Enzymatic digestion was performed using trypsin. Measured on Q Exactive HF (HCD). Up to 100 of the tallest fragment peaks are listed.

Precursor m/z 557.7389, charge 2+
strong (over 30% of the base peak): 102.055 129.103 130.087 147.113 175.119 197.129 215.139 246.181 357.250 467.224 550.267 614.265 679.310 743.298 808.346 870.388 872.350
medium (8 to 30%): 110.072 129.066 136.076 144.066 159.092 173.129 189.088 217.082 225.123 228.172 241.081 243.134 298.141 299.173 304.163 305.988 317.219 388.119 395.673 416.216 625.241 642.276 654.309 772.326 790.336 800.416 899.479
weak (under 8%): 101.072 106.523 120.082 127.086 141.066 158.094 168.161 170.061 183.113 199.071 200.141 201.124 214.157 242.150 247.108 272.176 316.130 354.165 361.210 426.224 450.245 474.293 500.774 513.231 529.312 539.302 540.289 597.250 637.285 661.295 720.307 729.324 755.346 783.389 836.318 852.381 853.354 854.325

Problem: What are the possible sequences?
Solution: ELEEM[+15.9949]YER (high, 99%)

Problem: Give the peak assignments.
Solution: 102.055 [a1], 136.076 [imm(Y)], 158.094 [y1-NH3], 175.119 [y1], 215.139 [a2], 225.123 [b2-H2O], 243.134 [b2], 304.163 [y2], 354.165 [b3-H2O], 467.224 [y3], 550.267 [y4-CH4SO], 614.265 [y4], 679.310 [y5-CH4SO], 743.298 [y5], 808.346 [y6-CH4SO], 854.325 [y6-H2O], 872.350 [y6]

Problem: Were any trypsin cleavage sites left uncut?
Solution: None were missed.

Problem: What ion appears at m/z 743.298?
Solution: m/z 743.298 is y5: the last 5 residues (EMYER), charge 1+.

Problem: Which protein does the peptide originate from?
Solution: Phosphate butyryltransferase (ptb, Q18CK4), residues 194 to 201.